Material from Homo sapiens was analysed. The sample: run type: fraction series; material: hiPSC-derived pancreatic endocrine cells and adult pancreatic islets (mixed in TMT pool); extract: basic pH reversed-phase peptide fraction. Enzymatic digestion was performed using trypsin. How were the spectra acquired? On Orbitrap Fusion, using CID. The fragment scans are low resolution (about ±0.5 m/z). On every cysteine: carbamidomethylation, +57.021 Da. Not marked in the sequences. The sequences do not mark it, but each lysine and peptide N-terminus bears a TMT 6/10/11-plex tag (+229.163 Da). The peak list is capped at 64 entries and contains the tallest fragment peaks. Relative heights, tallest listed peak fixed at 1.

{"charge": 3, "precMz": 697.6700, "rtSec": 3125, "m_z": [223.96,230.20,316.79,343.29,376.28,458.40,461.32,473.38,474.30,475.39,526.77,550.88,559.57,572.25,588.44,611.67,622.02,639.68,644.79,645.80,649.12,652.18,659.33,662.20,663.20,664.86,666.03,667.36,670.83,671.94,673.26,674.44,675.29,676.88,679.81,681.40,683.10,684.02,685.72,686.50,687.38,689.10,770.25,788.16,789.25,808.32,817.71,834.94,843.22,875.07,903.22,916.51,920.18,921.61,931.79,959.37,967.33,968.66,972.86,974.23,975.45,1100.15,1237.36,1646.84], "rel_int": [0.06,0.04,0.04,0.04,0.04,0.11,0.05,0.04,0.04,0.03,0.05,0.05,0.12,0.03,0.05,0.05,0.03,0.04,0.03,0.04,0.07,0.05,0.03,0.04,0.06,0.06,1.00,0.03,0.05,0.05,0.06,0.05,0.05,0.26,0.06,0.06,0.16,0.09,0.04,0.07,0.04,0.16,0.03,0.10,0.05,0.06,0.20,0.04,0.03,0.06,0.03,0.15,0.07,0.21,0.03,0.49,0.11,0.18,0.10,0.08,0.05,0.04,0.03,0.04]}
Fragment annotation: 559.57 y10(2+) | 572.25 b3 | 652.18 y11(2+) | 666.03 b10(2+) | 683.10 b4-H2O | 684.02 b4-H2O 13C | 770.25 b5-H2O | 788.16 b5 | 789.25 b5 13C | 817.71 y14(2+) | 959.37 b15(2+) | 974.23 b6
Interpretation: LDNESWPSTAEADRDR [99%]
Elemental formula: C84[13C]4H136N25[15N]O33
Calculated monoisotopic mass: 2089.9868 Da
Error: +0.7 ppm
Bonds covered: 6 of 15
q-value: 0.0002
From protein: Protein WWC3 (WWC3, Q9ULE0)
Taxon: Homo sapiens
Neutral mass: 2089.988 Da